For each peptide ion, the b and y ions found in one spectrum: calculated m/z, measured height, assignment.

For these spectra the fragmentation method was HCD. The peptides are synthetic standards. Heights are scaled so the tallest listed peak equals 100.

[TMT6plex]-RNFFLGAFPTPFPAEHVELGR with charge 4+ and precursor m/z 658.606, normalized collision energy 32
591.835   100% <b8 2+>, 1007.527   74% <y9>, 690.885   69% <b10 2+>, 504.267   50% <y9 2+>,
518.300   48% <b7 2+>, 710.394   27% <y6>, 573.336   25% <y5>, 812.945   19% <b12 2+>,
910.474   19% <y8>, 474.267   17% <y4>, 355.701   16% <y6 2+>, 839.437   16% <y7>,
1182.662   16% <b8>, 175.119   14% <y1>, 1035.594   14% <b7>, 640.361   13% <b9 2+>,
1251.648   13% <y11>, 482.782   11% <b6 2+>, 345.224   10% <y3>, 626.328   10% <y11 2+>,
961.512   8% <b15 2+>, 455.741   5% <y8 2+>, 739.411   5% <b11 2+>, 794.451   4% <b4>,
907.535   4% <b5>, 964.557   4% <b6>, 232.140   3% <y2>, 420.222   3% <y7 2+>,
454.271   3% <b5 2+>, 896.990   3% <b14 2+>, 1380.763   3% <b10>, 324.195   2% <b3 2+>,
397.729   2% <b4 2+>, 687.030   2% <b16 3+>, 250.661   1% <b2 2+>, 386.271   1% <b1>

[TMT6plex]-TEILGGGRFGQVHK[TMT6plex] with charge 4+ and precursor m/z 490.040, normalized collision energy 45
460.260   100% <b2>, 376.276   81% <y1>, 573.345   32% <b3>, 513.335   30% <y2>,
331.218   23% <b1>, 257.171   17% <y2 2+>, 636.362   14% <y10 2+>, 673.375   8% <b11 2+>,
692.904   6% <y11 2+>, 609.346   5% <b10 2+>, 686.429   5% <b4>, 507.301   4% <b8 2+>,
612.403   4% <y3>, 462.272   3% <y11 3+>, 743.450   3% <b5>, 800.472   3% <b6>,
399.245   2% <y5 2+>, 607.851   2% <y9 2+>, 797.483   2% <y5>, 857.493   2% <b7>

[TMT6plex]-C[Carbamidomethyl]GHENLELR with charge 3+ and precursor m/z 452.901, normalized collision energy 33
447.222   100% <b2>, 292.644   83% <b3 2+>, 414.187   66% <b5 2+>, 288.203   55% <y2>,
644.373   50% <y5>, 357.166   48% <b4 2+>, 773.415   36% <y6>, 584.281   30% <b3>,
417.246   26% <y3>, 530.330   25% <y4>, 175.119   24% <y1>, 470.729   16% <b6 2+>,
535.250   15% <b7 2+>, 390.201   11% <b1>, 455.741   4% <y7 2+>, 713.324   3% <b4>,
484.251   2% <y8 2+>, 827.367   2% <b5>, 967.496   2% <y8>, 265.668   1% <y4 2+>

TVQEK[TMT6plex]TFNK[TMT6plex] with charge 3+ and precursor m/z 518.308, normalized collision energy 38
676.901   100% <y7 2+>, 490.319   99% <y2>, 376.276   58% <y1>, 612.871   51% <y6 2+>,
548.350   41% <y5 2+>, 738.435   36% <y4>, 201.123   31% <b2>, 637.387   31% <y3>,
329.182   8% <b3>

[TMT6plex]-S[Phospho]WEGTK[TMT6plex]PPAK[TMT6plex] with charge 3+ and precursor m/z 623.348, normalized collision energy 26
614.312   100% <b6 2+>, 641.418   86% <y4>, 578.876   45% <y7 2+>, 736.437   33% <y9 2+>,
397.169   24% <b1>, 321.213   17% <y4 2+>, 376.276   16% <y1>, 499.842   16% <y5 2+>,
544.366   16% <y3>, 643.398   14% <y8 2+>, 550.366   9% <y6 2+>, 712.290   7% <b3>,
662.839   5% <b7 2+>, 746.884   4% <b9 2+>, 447.313   3% <y2>, 272.686   2% <y3 2+>

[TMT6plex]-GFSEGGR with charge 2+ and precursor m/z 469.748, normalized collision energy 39
289.162   100% <y3>, 175.119   75% <y1>, 650.335   62% <b4>, 521.292   52% <b3>,
434.260   40% <b2>, 764.378   39% <b6>, 707.356   36% <b5>, 287.192   25% <b1>,
505.237   16% <y5>, 652.305   16% <y6>, 418.204   8% <y4>, 232.140   4% <y2>

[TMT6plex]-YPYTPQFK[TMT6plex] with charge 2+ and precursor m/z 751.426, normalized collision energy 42
748.456   100% <y4>, 393.234   82% <b1>, 523.344   51% <y2>, 376.276   43% <y1>,
849.503   21% <y5>, 1109.619   21% <y7>, 653.350   20% <b3>, 754.397   17% <b4>,
490.286   14% <b2>, 651.403   14% <y3>, 374.731   8% <y4 2+>, 1012.567   4% <y6>